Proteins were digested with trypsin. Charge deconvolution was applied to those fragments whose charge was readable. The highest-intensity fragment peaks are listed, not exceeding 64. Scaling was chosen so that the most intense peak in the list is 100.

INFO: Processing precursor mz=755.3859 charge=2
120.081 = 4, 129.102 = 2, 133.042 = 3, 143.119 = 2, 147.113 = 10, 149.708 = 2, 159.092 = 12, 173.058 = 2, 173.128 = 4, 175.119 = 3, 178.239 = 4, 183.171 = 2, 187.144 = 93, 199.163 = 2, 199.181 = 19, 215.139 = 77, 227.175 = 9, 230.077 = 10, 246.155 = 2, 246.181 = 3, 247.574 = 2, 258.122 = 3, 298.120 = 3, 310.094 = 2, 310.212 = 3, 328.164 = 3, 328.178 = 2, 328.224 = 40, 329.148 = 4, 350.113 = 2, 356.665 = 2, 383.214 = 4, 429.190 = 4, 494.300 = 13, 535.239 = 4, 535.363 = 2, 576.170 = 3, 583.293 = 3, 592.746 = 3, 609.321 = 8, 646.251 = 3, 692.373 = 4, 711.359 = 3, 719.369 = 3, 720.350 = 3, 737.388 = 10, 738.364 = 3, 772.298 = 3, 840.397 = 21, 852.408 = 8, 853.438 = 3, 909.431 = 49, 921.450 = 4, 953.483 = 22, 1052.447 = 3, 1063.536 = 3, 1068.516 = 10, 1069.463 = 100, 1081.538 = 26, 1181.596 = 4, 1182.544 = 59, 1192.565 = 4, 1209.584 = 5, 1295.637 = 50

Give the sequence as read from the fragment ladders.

With a charge of 2+, the precursor at m/z 755.3859 amounts to 1508.757 Da as a neutral molecule.

With water plus a proton (19.018) as the starting point, the y ladder from the C-terminus reads:
y1 147.113: +128.095 = K
y2 246.181: +99.068 = V
y4 494.300: +248.119 = possibly F + T (order not shown)
y5 609.321: +115.021 = D
y6 737.388: +128.067 = Q
y7 852.408: +115.020 = D
y8 909.431: +57.023 = G
y9 1069.463: +160.032 = C(+57.02)
y10 1182.544: +113.081 = L/I
y11 1295.637: +113.093 = L/I
Subtracting the last y ion from MH+: 214.13 = possibly L/I + T (order not shown)

b ions: N-terminus first, starting mass one proton (1.007):
b2 215.139: +214.132 = possibly L/I + T (order not shown)
b3 328.224: +113.085 = L/I

So far the sequence reads <gap 214.132>LLC[Carbamidomethyl]GDQD<gap 248.119>VK, with masses in place of the unread parts. L = Leu or Ile.

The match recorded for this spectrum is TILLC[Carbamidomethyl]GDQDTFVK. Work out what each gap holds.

TI accounts for the 214.132 gap (calc. 214.132).
TF accounts for the 248.119 gap (calc. 248.116).
Calculated mass 1508.754 Da; observed 1508.757 Da.

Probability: 0.99
Interpreted peaks:
Imm-F 120.08
y1-H2O 129.10
Imm-C(cam) 133.04
y1 147.11
int GD 173.06
a2 187.14
int IL-CO 199.18
b2 215.14
int IL 227.18
y2 246.18
b3-H2O 310.21
b3 328.22
y4 494.30
y9++ 535.24
y5 609.32
y6-H2O 719.37
y6-NH3 720.35
y6 737.39
y7 852.41
y8 909.43
y9-NH3 1052.45
y9 1069.46
y10 1182.54
y11 1295.64